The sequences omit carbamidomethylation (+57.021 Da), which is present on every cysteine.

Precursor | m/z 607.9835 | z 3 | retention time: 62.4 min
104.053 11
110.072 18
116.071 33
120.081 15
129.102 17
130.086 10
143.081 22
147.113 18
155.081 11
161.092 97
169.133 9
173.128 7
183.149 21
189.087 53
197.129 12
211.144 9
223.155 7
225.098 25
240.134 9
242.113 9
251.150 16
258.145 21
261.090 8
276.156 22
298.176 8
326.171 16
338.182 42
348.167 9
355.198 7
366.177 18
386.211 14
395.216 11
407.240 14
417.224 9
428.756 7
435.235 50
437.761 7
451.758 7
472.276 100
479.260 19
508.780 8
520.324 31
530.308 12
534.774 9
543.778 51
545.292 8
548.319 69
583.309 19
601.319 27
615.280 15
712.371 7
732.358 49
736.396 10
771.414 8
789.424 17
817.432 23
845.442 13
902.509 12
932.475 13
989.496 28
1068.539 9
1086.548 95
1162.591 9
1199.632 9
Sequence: TSPISHLPGSLMEPVEK
Confidence: 99%
Could also be: nothing close
Modified residues: none; Theoretical neutral mass: 1820.9342 Da; Precursor error: -3.1 ppm; Bonds covered: 12 of 16; Measured neutral mass: 1820.929 Da; Residues the ladder does not order: T1-S2, P3-I4, S5-H6, P14-V15
Peaks accounted for: 147.11 is y1; 276.16 is y2; 472.28 is y4; 601.32 is y5; 732.36 is y6; 845.44 is y7; 932.48 is y8; 989.50 is y9; 1086.55 is y10; 543.78 is y10++; 1199.63 is y11; 712.37 is y13++; 817.43 is y15++; 545.29 is y15+++; 189.09 is b2; 736.40 is b7; 417.22 is b8++; 129.10 is y1-H2O; 130.09 is y1-NH3; 583.31 is y5-H2O; 1068.54 is y10-H2O; 534.77 is y10-H2O++; 161.09 is a2; 258.15 is a3; 155.08 is int PG; 169.13 is int PV-CO; 183.15 is int PI-CO; 197.13 is int PV; 211.14 is int PI; 223.16 is int HL-CO; 225.10 is int SH; 242.11 is int PGS; 251.15 is int HL; 261.09 is int ME; 298.18 is int SPI; 326.17 is int EPV; 338.18 is int ISH; 355.20 is int LPGS; 435.24 is int PISH; 548.32 is int PISHL; 615.28 is int PGSLME; 104.05 is imm(M); 110.07 is imm(H)

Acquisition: Species: Homo sapiens. The sample: material: kidney tissue; method: LC-MS/MS, Q Exactive HF. The fragments were produced by HCD.